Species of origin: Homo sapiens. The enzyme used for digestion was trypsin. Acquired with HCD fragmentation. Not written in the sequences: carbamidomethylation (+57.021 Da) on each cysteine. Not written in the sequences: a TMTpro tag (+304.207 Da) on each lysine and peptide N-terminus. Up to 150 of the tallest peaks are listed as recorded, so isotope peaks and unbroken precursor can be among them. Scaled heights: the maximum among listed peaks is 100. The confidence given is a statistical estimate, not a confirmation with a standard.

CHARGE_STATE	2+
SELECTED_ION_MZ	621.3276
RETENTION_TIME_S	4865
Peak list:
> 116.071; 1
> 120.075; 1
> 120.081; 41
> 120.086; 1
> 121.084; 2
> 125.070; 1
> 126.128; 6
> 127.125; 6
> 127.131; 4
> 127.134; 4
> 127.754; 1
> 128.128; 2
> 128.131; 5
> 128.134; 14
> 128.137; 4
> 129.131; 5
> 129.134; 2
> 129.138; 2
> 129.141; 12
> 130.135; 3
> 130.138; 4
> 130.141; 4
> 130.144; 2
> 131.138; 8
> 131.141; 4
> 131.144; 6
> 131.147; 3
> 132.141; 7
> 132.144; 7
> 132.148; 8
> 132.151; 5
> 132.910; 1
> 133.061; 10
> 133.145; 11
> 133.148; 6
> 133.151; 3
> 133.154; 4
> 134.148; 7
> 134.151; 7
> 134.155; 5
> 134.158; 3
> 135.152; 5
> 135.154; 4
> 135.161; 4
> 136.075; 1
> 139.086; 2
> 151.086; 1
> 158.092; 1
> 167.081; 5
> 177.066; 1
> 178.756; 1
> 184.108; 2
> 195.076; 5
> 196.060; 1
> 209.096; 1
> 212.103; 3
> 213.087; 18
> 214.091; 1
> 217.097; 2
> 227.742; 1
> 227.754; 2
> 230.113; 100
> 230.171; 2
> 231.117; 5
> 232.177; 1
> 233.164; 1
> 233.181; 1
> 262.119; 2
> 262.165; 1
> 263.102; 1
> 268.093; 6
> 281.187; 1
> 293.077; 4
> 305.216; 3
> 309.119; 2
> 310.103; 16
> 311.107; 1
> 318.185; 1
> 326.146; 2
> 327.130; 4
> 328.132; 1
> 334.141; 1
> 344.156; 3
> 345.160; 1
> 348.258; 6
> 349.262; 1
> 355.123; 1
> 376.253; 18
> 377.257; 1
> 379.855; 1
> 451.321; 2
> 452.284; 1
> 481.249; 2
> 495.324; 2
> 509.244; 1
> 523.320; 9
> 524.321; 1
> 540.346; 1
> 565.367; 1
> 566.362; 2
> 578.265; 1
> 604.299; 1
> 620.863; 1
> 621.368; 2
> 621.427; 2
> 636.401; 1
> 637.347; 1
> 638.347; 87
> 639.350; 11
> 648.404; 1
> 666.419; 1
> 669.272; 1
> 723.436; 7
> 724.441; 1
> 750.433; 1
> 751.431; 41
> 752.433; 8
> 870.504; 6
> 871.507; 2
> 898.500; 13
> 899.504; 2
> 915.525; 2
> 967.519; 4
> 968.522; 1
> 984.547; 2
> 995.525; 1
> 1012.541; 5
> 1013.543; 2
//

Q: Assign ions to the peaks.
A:
230.113: y2 +PN
344.156: y3 +N
376.253: b1 +A
523.320: b2 +F
638.347: b3 +D
751.431: b4 +L
898.500: b5 +F
1012.541: b6 +N
212.103: y2-H2O
213.087: y2-NH3
326.146: y3-H2O
327.130: y3-NH3
995.525: b6-NH3
348.258: a1
495.324: a2
723.436: a4
870.504: a5
984.547: a6
262.119: int FN
263.102: int FD
120.081: immonium F
305.216: whole tag
126.128: reporter ion
127.125: reporter ion
127.131: reporter ion
127.134: reporter ion
128.128: reporter ion
128.131: reporter ion
128.134: reporter ion
128.137: reporter ion
129.131: reporter ion
129.134: reporter ion
129.138: reporter ion
129.141: reporter ion
130.135: reporter ion
130.138: reporter ion
130.141: reporter ion
130.144: reporter ion
131.138: reporter ion
131.141: reporter ion
131.144: reporter ion
131.147: reporter ion
132.141: reporter ion
132.144: reporter ion
132.148: reporter ion
132.151: reporter ion
133.145: reporter ion
133.148: reporter ion
133.151: reporter ion
133.154: reporter ion
134.148: reporter ion
134.151: reporter ion
134.155: reporter ion
134.158: reporter ion
135.152: reporter ion
135.154: reporter ion
135.161: reporter ion
121.084: immonium F isotope
214.091: y2-NH3 isotope
231.117: y2 isotope
328.132: y3-NH3 isotope
345.160: y3 isotope
349.262: a1 isotope
377.257: b1 isotope
524.321: b2 isotope
639.350: b3 isotope
724.441: a4 isotope
752.433: b4 isotope
871.507: a5 isotope
899.504: b5 isotope
1013.543: b6 isotope

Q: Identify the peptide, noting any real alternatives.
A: {"AFDLFNPN": "almost certain, 99%"}

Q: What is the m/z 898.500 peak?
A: m/z 898.500 is identified as b5, representing the first 5 residues (AFDLF), charge 1+.

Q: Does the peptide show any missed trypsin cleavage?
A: It has none.

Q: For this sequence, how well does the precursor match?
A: Theoretical m/z 621.3279; mass error -0.5 ppm.